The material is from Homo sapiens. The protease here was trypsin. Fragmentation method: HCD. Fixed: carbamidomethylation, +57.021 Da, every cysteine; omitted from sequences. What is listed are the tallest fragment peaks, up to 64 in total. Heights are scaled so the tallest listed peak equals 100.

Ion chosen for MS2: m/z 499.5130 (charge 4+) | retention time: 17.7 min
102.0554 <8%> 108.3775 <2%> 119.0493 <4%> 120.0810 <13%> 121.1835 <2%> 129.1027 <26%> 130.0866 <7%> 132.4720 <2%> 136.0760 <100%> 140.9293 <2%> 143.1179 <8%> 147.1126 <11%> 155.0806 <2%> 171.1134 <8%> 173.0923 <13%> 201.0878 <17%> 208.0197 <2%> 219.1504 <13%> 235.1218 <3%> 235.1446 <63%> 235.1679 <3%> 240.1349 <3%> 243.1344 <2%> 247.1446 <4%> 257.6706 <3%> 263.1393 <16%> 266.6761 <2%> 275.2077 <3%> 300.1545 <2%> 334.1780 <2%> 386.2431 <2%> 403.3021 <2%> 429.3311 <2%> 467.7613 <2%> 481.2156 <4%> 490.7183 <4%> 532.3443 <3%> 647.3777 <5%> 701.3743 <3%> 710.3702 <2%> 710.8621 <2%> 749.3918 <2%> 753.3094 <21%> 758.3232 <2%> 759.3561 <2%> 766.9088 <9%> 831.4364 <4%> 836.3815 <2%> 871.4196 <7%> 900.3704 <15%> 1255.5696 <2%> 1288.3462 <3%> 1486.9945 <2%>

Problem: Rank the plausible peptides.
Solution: YVAEIEKEKEEN[+0.9840]EKKK (0.99)

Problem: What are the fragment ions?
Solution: imm E (102.0554), y1-H2O (129.1027), y1-NH3 (130.0866), imm Y (136.0760), internal-VA-CO (143.1179), y1 (147.1126), internal-VA (171.1134), internal-AE-CO (173.0923), internal-AE (201.0878), a2 (235.1446), internal-EI (243.1344), y4-H2O++ (257.6706), b2 (263.1393), y4++ (266.6761), y2 (275.2077), internal-VAE (300.1545), b3 (334.1780), y3 (403.3021), y4 (532.3443), y5 (647.3777), y11++ (710.3702), y12++ (766.9088), y13++ (831.4364)

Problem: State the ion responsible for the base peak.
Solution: The m/z 136.0760 peak is imm Y, meaning the immonium ion of tyrosine.

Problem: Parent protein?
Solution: Proteasome subunit alpha type-7 (PSMA7, O14818), residues 228 to 243.

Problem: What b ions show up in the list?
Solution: b2 and b3.

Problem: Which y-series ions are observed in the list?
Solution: y1, y2, y3, y4, y5, y11, y12 and y13.